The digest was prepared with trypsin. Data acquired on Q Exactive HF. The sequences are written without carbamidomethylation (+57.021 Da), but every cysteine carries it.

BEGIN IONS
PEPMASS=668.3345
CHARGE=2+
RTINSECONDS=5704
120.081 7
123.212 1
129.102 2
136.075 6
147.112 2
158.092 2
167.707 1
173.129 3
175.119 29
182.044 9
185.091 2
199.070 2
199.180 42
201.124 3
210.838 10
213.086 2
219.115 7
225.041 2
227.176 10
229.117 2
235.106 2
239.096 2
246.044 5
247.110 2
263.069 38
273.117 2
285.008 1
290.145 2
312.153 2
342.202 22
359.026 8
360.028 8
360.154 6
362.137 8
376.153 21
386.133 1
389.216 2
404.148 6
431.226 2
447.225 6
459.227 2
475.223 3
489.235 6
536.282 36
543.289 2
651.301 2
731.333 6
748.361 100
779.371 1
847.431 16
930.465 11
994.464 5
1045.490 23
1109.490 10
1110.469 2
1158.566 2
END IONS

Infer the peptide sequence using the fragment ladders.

The precursor ion at m/z 668.3345 carries charge 2+, so its neutral mass is 1334.654 Da.

The y ions, taken from the C-terminus, build up from water plus a proton (19.018):
y1 175.119: +156.101 = R
y2 290.145: +115.026 = D
y3 389.216: +99.071 = V
y4 536.282: +147.066 = F
y6 748.361: +212.079 = maybe D + P; order not shown
y7 847.431: +99.070 = V
y8 994.464: +147.033 = M(+15.99)
y9 1109.490: +115.026 = D
Spacing between the final y ion and MH+: 226.17 = perhaps L/I + L/I

b series from the N-terminal end, starting value H+ (1.007):
b2 227.176: +226.169 = perhaps L/I + L/I
b3 342.202: +115.026 = D
b4 489.235: +147.033 = M(+15.99)

Partial sequence: (226.169 Da)DM(ox)V(212.079 Da)FVDR.

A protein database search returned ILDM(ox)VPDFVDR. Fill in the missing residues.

Gap 226.169 -> IL (226.168)
Gap 212.079 -> PD (212.080)
Its calculated mass is 1334.654 Da, and the precursor gives 1334.654.

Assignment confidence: 0.99
What each peak is: imm(F) (120.081), y1-NH3 (158.092), y1 (175.119), internal PD-CO (185.091), a2 (199.180), internal LD-CO (201.124), internal PD (213.086), internal M(ox)V-CO (219.115), b2 (227.176), internal LD (229.117), internal M(ox)V (247.110), internal DM(ox) (263.069), y2-NH3 (273.117), y2 (290.145), internal VPD (312.153), b3 (342.202), internal PDF (360.154), internal DM(ox)V (362.137), internal LDM(ox) (376.153), y3 (389.216), internal VPDF (459.227), internal LDM(ox)V (475.223), b4 (489.235), y4 (536.282), y6-NH3 (731.333), y6 (748.361), y7 (847.431), y8-CH4SO (930.465), y8 (994.464), y9-CH4SO (1045.490), y9 (1109.490)